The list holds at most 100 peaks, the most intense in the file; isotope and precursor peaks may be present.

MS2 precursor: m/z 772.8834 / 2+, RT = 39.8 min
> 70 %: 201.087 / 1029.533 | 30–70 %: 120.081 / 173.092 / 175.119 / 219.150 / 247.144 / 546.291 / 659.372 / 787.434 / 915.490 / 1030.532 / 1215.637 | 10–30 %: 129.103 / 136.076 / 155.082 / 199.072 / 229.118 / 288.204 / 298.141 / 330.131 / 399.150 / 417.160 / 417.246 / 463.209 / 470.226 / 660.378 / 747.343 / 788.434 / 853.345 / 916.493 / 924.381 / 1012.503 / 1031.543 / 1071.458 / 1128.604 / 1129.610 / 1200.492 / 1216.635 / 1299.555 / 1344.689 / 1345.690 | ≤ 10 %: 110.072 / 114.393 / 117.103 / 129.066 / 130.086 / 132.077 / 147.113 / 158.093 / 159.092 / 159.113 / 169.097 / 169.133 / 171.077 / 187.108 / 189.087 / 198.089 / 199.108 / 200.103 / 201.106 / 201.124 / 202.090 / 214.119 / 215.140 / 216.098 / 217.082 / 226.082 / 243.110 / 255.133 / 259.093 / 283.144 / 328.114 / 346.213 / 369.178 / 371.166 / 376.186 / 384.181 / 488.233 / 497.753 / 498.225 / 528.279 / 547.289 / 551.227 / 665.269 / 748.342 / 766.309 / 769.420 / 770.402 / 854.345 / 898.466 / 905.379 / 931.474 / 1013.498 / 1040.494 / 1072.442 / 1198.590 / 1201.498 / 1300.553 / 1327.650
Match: AEESVNQQLEELR
Reliability: secure, 99%
Modified residues: none
Formula: C63H105N19O26
Calculated mass: 1543.7478 Da
Share of listed intensity explained: 62%
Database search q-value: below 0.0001
Measured neutral mass: 1543.752 Da
Residues the ladder does not order: A1-E2
Explained peaks:
y8	1029.53
b2	201.09
a2	173.09
y8 isotope	1030.53
y1	175.12
y10	1215.64
y6	787.43
y5	659.37
y4	546.29
y7	915.49
y2	288.20
y3	417.25
y10 isotope	1216.64
y9	1128.60
b4-H2O	399.15
b3	330.13
y8-NH3	1012.50
y11	1344.69
y6 isotope	788.43
b4	417.16
y9 isotope	1129.61
internal ES-H2O	199.07
y7 isotope	916.49
y8 2nd isotope	1031.54
y5 isotope	660.38
y11 isotope	1345.69
internal NQ	243.11
y7-NH3	898.47
internal SV-CO	159.11
y8-NH3 isotope	1013.50
internal EE	259.09
internal ES	217.08
y6-NH3	770.40
b5-H2O	498.23
b2 isotope	202.09
y4 isotope	547.29
y1-NH3	158.09
internal ES-CO	189.09
y11-NH3	1327.65
internal NQQ	371.17
y4-H2O	528.28
internal SV	187.11
internal SV-H2O	169.10
internal VN	214.12
y6-H2O	769.42

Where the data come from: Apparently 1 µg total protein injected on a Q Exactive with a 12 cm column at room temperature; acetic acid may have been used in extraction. For digestion, trypsin was used. The method of fragmentation was HCD.